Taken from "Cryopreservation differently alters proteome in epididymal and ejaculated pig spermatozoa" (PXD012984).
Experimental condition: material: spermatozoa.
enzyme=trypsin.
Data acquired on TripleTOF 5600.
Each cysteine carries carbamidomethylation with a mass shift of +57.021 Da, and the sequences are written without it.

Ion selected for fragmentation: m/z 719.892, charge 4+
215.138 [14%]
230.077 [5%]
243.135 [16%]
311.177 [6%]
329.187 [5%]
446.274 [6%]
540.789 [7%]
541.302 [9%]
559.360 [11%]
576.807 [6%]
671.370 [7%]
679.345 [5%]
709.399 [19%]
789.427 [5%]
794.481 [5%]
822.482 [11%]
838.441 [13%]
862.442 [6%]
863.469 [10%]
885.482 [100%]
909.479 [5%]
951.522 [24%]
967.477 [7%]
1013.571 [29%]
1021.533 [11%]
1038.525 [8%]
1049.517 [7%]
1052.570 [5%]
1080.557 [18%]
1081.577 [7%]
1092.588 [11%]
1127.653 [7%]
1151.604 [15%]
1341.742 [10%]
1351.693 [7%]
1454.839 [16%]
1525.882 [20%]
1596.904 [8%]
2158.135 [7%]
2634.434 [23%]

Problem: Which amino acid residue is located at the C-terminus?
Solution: It is arginine (R).

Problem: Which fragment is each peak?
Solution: 215.138 a2, 230.077 int ND, 243.135 b2, 311.177 b6-NH3++, 329.187 y6-NH3++, 446.274 y4, 540.789 b10++, 541.302 b5, 559.360 y5, 671.370 y12++, 709.399 b7, 822.482 b8, 863.469 y16++, 885.482 y8, 951.522 b9, 1013.571 y9, 1052.570 a10, 1080.557 b10, 1151.604 b11, 1341.742 y12, 1351.693 b13, 1454.839 y13, 1525.882 y14, 1596.904 y15, 2634.434 y25

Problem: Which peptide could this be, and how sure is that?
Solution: LEAARPALEEAEAALNTIKPNDIATVR
Match confidence: confident, 99%